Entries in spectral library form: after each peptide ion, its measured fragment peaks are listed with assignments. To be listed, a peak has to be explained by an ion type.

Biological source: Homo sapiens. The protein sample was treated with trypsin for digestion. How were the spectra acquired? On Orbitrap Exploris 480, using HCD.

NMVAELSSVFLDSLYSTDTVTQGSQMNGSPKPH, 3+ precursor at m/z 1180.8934
mz = 120.081 | y = 19 | assignment = F immonium; mz = 136.076 | y = 14 | assignment = Y immonium; mz = 201.088 | y = 8 | assignment = AE internal; mz = 218.096 | y = 65 | assignment = a_2
mz = 226.155 | y = 16 | assignment = PK internal; mz = 235.120 | y = 11 | assignment = y_2-H2O; mz = 246.091 | y = 92 | assignment = b_2; mz = 253.130 | y = 31 | assignment = y_2
mz = 300.157 | y = 13 | assignment = VAE internal; mz = 317.165 | y = 8 | assignment = a_3; mz = 328.133 | y = 11 | assignment = b_3-NH3; mz = 345.160 | y = 100 | assignment = b_3
mz = 376.187 | y = 10 | assignment = FLD internal; mz = 416.195 | y = 24 | assignment = b_4; mz = 478.279 | y = 28 | assignment = y_4; mz = 528.215 | y = 9 | assignment = b_5-NH3
mz = 545.238 | y = 27 | assignment = b_5; mz = 565.307 | y = 10 | assignment = y_5; mz = 622.331 | y = 15 | assignment = y_6; mz = 641.302 | y = 7 | assignment = b_6-NH3
mz = 658.323 | y = 14 | assignment = b_6; mz = 736.373 | y = 21 | assignment = y_7; mz = 867.424 | y = 15 | assignment = y_8; mz = 913.450 | y = 11 | assignment = b_9-H2O
mz = 936.435 | y = 8 | assignment = y_18++; mz = 978.460 | y = 7 | assignment = y_9-NH3; mz = 995.482 | y = 8 | assignment = y_9; mz = 1082.508 | y = 14 | assignment = y_10
mz = 1118.026 | y = 8 | assignment = y_21++; mz = 1139.525 | y = 50 | assignment = y_11; mz = 1250.550 | y = 14 | assignment = y_12-NH3; mz = 1267.590 | y = 17 | assignment = y_12
mz = 1305.628 | y = 20 | assignment = y_24++; mz = 1368.636 | y = 68 | assignment = y_13; mz = 1467.693 | y = 14 | assignment = y_14; mz = 1568.743 | y = 20 | assignment = y_15
mz = 1683.787 | y = 18 | assignment = y_16; mz = 1684.762 | y = 13 | assignment = b_32-NH3++; mz = 1784.830 | y = 18 | assignment = y_17; mz = 1871.857 | y = 39 | assignment = y_18
mz = 2034.918 | y = 24 | assignment = y_19
Match probability: 99%

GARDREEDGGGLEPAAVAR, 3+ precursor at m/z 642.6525
mz = 158.092 | y = 11 | assignment = y_1-NH3; mz = 175.118 | y = 40 | assignment = y_1; mz = 229.131 | y = 9 | assignment = y_2-NH3; mz = 292.679 | y = 17 | assignment = y_6++
mz = 407.691 | y = 11 | assignment = b_7++; mz = 416.264 | y = 9 | assignment = y_4; mz = 465.207 | y = 100 | assignment = b_8++; mz = 487.295 | y = 11 | assignment = y_5
mz = 493.721 | y = 9 | assignment = b_9++; mz = 584.350 | y = 88 | assignment = y_6; mz = 636.650 | y = 12 | assignment = prec-H2O+++; mz = 671.795 | y = 54 | assignment = b_13++
mz = 713.401 | y = 19 | assignment = y_7; mz = 755.843 | y = 25 | assignment = b_15++; mz = 763.892 | y = 17 | assignment = y_15++; mz = 791.368 | y = 32 | assignment = b_16++
mz = 840.904 | y = 20 | assignment = b_17++; mz = 997.540 | y = 50 | assignment = y_11; mz = 1083.457 | y = 15 | assignment = b_11-NH3; mz = 1112.554 | y = 10 | assignment = y_12
mz = 1325.552 | y = 16 | assignment = b_13-NH3
Match probability: 99%